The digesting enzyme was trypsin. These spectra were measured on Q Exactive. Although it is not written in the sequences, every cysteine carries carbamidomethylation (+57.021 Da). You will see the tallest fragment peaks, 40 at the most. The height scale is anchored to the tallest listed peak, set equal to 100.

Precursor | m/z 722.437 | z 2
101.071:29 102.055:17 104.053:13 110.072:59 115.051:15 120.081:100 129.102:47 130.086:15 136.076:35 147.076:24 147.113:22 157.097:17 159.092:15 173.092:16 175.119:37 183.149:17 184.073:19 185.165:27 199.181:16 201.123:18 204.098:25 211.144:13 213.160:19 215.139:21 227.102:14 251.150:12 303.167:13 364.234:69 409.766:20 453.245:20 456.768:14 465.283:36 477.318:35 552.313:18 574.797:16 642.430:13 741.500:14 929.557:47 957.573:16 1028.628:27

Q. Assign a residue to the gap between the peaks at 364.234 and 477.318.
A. Difference 113.084, in line with leucine or isoleucine (L/I) (residue mass 113.084).

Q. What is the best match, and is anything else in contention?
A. LIHIPLNQVLVGGA [0.99]

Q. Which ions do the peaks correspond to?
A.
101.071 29 imm Q
102.055 17 none
104.053 13 none
110.072 59 imm H
115.051 15 none
120.081 100 none
129.102 47 none
130.086 15 none
136.076 35 none
147.076 24 y2+
147.113 22 none
157.097 17 none
159.092 15 none
173.092 16 none
175.119 37 none
183.149 17 none
184.073 19 none
185.165 27 none
199.181 16 a2+
201.123 18 none
204.098 25 y3+
211.144 13 none
213.160 19 none
215.139 21 none
227.102 14 none
251.150 12 none
303.167 13 y4+
364.234 69 b3+
409.766 20 none
453.245 20 int PLNQ
456.768 14 b8-NH3++
465.283 36 b8++
477.318 35 b4+
552.313 18 int PLNQV
574.797 16 none
642.430 13 none
741.500 14 none
929.557 47 b8+
957.573 16 none
1028.628 27 b9+

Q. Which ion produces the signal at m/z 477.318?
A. m/z 477.318 is labelled b4+, which refers to the first 4 residues (LIHI), charge 1+.

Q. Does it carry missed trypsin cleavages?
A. Zero missed sites.

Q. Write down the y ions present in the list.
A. y2, y3 and y4.